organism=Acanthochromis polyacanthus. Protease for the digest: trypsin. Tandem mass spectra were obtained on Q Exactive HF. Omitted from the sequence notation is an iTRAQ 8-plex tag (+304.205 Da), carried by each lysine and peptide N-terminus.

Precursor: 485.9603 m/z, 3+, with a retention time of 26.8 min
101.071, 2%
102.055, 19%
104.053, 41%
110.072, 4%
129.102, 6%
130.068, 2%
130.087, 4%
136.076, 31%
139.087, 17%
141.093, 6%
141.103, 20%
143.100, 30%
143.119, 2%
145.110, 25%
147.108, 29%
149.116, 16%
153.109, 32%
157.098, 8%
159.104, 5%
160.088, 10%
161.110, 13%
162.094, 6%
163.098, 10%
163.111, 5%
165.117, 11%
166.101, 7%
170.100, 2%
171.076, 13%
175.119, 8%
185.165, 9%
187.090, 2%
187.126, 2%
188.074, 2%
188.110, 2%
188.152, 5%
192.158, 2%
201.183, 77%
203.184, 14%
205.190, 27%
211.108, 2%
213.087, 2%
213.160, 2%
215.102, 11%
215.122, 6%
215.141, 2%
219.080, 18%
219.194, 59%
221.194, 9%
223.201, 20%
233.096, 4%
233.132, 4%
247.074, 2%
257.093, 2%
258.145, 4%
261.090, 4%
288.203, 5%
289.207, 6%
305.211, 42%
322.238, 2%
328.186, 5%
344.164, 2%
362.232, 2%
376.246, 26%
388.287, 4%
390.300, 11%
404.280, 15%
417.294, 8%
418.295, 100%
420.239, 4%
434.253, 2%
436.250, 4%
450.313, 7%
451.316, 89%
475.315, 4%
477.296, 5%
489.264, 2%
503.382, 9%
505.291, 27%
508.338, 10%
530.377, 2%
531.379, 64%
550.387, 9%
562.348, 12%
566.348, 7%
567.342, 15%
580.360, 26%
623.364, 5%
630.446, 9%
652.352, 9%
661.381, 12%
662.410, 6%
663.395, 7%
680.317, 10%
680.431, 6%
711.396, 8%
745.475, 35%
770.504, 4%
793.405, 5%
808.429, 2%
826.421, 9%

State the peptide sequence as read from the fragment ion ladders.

Precursor neutral mass is 1454.859 Da (m/z 485.9603, charge state 3+).

The y series goes from the C-terminus, and its starting value is water plus a proton (19.018):
y1 451.316: +432.298 = K(+304.21)
y2 580.360: +129.044 = E
y3 711.396: +131.036 = M
y4 826.421: +115.025 = D
From the final y ion to the full peptide (MH+): 629.45 = residues not identified by this step

b-ion ladder, read starting at the N-terminus, from a single proton (1.007):
b1 418.295: +417.288 = L/I with the terminal +304.21
b2 531.379: +113.084 = L/I
b3 630.446: +99.067 = V
b4 745.475: +115.029 = D
From: last b ion; to: whole peptide (MH+ - H2O); difference: 692.38 = residues not identified by this step

This spectrum was matched to LLVDMEK, which has a computed mass of 1454.863 Da. These steps cannot tell L from I.

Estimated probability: 99%
Fragment annotation:
y1 451.316
y2 580.360
y3 711.396
y4 826.421
b1 418.295
b2 531.379
b3 630.446
b4 745.475
y2-18 562.348
a1 390.300
a2 503.382
int. LVD 328.186
Imm-E 102.055
Imm-M 104.053
intact tag 305.211